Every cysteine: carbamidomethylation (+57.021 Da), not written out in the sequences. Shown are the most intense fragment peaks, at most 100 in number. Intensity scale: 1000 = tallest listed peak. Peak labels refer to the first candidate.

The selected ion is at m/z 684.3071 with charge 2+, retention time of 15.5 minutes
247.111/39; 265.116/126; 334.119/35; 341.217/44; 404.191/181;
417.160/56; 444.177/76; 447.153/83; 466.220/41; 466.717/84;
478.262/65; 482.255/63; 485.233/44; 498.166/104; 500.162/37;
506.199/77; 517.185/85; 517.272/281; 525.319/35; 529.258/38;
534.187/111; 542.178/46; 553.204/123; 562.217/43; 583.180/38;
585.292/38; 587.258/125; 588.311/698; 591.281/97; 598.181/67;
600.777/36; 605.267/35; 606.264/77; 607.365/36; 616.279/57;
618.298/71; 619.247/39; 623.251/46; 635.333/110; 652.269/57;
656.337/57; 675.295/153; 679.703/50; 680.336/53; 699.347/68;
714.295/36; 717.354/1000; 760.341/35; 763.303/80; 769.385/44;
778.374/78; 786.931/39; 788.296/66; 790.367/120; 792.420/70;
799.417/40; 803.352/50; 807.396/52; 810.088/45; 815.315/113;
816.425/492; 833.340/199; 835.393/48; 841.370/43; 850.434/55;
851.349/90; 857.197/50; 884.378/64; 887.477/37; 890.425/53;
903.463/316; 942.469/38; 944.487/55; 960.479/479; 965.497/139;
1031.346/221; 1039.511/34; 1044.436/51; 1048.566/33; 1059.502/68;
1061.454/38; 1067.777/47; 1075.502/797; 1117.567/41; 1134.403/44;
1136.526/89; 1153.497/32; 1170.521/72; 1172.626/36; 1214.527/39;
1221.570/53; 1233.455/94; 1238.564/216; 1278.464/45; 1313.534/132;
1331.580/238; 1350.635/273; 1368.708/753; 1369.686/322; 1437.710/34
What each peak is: {"404.191": "y3 +DNR", "517.272": "y4 +I", "588.311": "y5 +A", "717.354": "y6 +E", "816.425": "y7 +V", "903.463": "y8 +S", "960.479": "y9 +G", "1075.502": "y10 +D", "1238.564": "y11 +Y", "851.349": "b8", "699.347": "y6-H2O", "942.469": "y9-H2O", "529.258": "y10-H2O 2+", "447.153": "b4-H2O", "534.187": "b5-H2O", "833.340": "b8-H2O", "1061.454": "b10-H2O", "265.116": "a2", "675.295": "parent-H2O 2+"}
First choice: EYDGSVEAIDNR
Confidence: very strong
Modifications: none
Chemical formula: C56H86N16O24
Mass error: -0.3 ppm
Explained intensity: 46%
Stretches of unproven order: D10-R12

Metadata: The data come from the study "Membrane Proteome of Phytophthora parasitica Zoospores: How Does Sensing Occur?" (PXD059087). The sample originates from Phytophthora nicotianae. Recorded for this sample: material: zoospore flagella membrane fraction; time: zoospore stage; medium: V8 liquid medium, then 2% water agar for 7 days, zoospores released in water; extract: membrane-enriched (Mem-PER), SDS-PAGE gel band in-gel tryptic digest. enzyme=trypsin. What were the spectra measured on? timsTOF Pro.